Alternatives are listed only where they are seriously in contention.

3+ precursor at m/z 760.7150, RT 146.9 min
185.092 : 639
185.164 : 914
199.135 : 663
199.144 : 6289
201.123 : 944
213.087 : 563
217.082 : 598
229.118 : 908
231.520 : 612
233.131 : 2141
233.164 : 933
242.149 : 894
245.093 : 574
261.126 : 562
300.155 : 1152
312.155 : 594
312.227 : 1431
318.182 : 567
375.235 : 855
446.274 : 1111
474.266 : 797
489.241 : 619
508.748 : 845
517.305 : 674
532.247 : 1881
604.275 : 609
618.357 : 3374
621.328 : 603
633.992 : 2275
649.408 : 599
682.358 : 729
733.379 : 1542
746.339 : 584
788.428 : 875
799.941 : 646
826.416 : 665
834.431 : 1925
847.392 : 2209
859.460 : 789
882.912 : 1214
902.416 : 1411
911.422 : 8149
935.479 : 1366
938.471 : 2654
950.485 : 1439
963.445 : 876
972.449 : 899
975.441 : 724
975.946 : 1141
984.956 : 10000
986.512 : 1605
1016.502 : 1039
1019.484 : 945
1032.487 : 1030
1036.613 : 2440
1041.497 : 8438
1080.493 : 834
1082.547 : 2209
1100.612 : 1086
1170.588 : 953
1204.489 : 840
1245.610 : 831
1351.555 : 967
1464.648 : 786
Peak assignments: -
Proposed peptides: unassigned
Precursor neutral mass: 2279.123 Da

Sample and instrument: In terms of species, the sample is from Chlorobaculum tepidum TLS. Conditions of this sample: material: whole cell lysate; time: 20 hours post incubation. Proteolytic enzyme: trypsin. Frag. method: HCD.